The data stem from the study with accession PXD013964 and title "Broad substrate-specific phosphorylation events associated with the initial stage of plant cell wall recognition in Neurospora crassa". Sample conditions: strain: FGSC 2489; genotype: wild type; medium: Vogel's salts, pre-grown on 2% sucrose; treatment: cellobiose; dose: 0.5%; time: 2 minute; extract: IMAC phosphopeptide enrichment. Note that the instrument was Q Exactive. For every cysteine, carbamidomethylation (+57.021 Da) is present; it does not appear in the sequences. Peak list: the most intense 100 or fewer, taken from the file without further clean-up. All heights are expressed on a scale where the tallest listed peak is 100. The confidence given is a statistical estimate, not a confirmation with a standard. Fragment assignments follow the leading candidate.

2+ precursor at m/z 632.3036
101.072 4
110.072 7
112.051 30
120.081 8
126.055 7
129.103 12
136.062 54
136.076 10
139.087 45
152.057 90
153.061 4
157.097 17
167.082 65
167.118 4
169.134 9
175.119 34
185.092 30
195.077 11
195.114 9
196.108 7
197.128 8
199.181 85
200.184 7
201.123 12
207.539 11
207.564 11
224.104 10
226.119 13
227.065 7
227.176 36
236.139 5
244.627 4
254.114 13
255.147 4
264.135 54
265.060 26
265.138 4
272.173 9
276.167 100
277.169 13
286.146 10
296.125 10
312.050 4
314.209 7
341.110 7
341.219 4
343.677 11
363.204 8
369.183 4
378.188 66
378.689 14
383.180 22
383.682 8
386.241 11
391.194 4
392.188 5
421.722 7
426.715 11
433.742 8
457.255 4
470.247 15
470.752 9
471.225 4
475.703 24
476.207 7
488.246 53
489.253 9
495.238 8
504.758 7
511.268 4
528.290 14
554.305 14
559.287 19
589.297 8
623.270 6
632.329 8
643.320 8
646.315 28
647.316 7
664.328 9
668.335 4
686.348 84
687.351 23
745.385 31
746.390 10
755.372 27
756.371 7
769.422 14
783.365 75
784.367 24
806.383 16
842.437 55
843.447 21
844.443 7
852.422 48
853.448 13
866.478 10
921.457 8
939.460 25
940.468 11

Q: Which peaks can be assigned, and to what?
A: y1 = 175.119; a2 = 199.181; a2 iso1 = 200.184; b2 = 227.176; b3 = 314.209; y6²⁺ = 343.677; y7-H3PO4²⁺ = 378.188; y7-H3PO4²⁺ iso1 = 378.689; y3 = 391.194; y8-H3PO4²⁺ = 426.715; y4-NH3 = 471.225; y8²⁺ = 475.703; y8²⁺ iso1 = 476.207; y4 = 488.246; y4 iso1 = 489.253; y5 = 589.297; y6-H2O = 668.335; y6 = 686.348; y6 iso1 = 687.351; y7-H3PO4 = 755.372; y7-H3PO4 iso1 = 756.371; y8-H3PO4 = 852.422; y9-H3PO4 = 939.460; y9-H3PO4 iso1 = 940.468

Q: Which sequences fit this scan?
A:
#1 IISPS[Phospho]PTPSER 99%

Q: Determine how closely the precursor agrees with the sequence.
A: Compared with the calculated m/z (632.3027), the error amounts to +1.5 ppm.